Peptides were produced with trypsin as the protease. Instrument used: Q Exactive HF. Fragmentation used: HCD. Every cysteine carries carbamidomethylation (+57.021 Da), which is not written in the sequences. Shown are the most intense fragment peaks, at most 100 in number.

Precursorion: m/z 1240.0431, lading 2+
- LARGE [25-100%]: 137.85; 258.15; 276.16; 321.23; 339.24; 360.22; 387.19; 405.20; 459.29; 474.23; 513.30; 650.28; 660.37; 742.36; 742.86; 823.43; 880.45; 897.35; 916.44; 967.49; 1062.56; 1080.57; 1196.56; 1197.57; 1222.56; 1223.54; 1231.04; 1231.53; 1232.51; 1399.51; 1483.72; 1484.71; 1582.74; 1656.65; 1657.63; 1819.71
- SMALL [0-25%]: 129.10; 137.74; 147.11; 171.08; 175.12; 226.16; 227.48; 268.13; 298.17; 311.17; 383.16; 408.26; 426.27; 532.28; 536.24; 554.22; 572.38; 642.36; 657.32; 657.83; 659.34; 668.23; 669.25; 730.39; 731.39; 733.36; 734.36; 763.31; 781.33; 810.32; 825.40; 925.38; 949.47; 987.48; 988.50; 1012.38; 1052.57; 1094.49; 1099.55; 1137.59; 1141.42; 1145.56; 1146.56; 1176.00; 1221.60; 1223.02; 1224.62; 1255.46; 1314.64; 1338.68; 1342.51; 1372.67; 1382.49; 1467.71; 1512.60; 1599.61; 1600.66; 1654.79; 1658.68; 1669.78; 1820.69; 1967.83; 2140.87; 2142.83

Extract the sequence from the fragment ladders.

Precursor m/z 1240.0431, charge 2+, neutral mass 2478.072 Da.

y ions: C-terminus first, starting mass water plus a proton (19.018):
y1 147.11: +128.09 = K
y2 276.16: +129.05 = E
y3 405.20: +129.04 = E
y4 536.24: +131.04 = M
y5 650.28: +114.04 = N
y6 810.32: +160.04 = C(+57.02)
y7 897.35: +87.03 = S
y8 1012.38: +115.03 = D
y9 1141.42: +129.04 = E
y10 1255.46: +114.04 = N
y11 1342.51: +87.05 = S
y13 1512.60: +170.09 = a gap that fits A + V, or G + L/I (order open)
y14 1599.61: +87.01 = S
y15 1656.65: +57.04 = G
y16 1819.71: +163.06 = Y
Taking the last y ion from MH+ leaves 659.37 = an unassigned stretch

b ladder, starting at 1.007 for a proton, read from the N-terminus:
b2 226.16: +225.15 = a gap that fits K + P (order open)
b3 339.24: +113.08 = L/I
b4 426.27: +87.03 = S
b5 513.30: +87.03 = S
b6 660.37: +147.07 = F
b7 823.43: +163.06 = Y
b8 880.45: +57.02 = G
b9 967.49: +87.04 = S
b10 1080.57: +113.08 = L/I
b11 1137.59: +57.02 = G
b12 1224.62: +87.03 = S
b13 1338.68: +114.06 = N
b14 1467.71: +129.03 = E
b15 1582.74: +115.03 = D
b16 1669.78: +87.04 = S

Putting the steps together: <gap 225.15>LSSFYGSLGSNEDSCNMEEK. This is not a full sequence. L stands for leucine or isoleucine, which have the same mass.

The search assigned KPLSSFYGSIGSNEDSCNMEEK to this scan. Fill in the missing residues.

KP accounts for the 225.15 gap (calc. 225.148).
Calculated mass 2478.068 Da; observed 2478.072 Da.

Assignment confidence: secure
Peak annotations:
129.10 → y1-H2O
147.11 → y1
226.16 → b2
258.15 → y2-H2O
276.16 → y2
298.17 → internal PLS
321.23 → b3-H2O
339.24 → b3
387.19 → y3-H2O
405.20 → y3
408.26 → b4-H2O
426.27 → b4
513.30 → b5
532.28 → internal PLSSF
536.24 → y4
642.36 → b6-H2O
650.28 → y5
660.37 → b6
734.36 → b14(2+)
810.32 → y6
823.43 → b7
880.45 → b8
897.35 → y7
949.47 → b9-H2O
967.49 → b9
1012.38 → y8
1052.57 → a10
1062.56 → b10-H2O
1080.57 → b10
1137.59 → b11
1141.42 → y9
1176.00 → y21(2+)
1224.62 → b12
1231.04 → p-H2O(2+)
1231.53 → p-NH3(2+)
1255.46 → y10
1338.68 → b13
1342.51 → y11
1382.49 → y12-NH3
1399.51 → y12
1467.71 → b14
1512.60 → y13
1582.74 → b15
1599.61 → y14
1656.65 → y15
1669.78 → b16
1819.71 → y16
2140.87 → y19